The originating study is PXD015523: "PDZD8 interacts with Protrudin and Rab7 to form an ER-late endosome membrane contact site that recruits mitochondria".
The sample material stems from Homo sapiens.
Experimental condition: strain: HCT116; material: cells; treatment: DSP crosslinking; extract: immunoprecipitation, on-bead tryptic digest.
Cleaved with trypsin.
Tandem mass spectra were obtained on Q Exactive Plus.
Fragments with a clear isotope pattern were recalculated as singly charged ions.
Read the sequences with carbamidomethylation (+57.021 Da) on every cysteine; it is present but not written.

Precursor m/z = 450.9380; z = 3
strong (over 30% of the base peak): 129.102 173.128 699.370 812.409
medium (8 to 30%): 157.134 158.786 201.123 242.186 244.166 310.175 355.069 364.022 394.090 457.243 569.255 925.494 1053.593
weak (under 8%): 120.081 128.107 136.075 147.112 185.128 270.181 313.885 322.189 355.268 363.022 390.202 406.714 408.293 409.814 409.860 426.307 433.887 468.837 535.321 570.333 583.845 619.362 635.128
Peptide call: LAIKLPDDQIPK
How sure: very strong, 99%
Molecular formula: C62H107N15O18
Matched intensity: 37%
Protein's organism: Homo sapiens
Precursor neutral mass: 1349.792 Da
Interpreted peaks: 129.10: y1-H2O, 147.11: y1, 157.13: a2, 185.13: b2, 244.17: y2, 355.27: int. IKL, 406.71: y7^2, 408.29: b4-H2O, 426.31: b4, 569.26: int. PDDQI, 583.85: y10^2, 619.36: y11^2, 812.41: y7, 925.49: y8, 1053.59: y9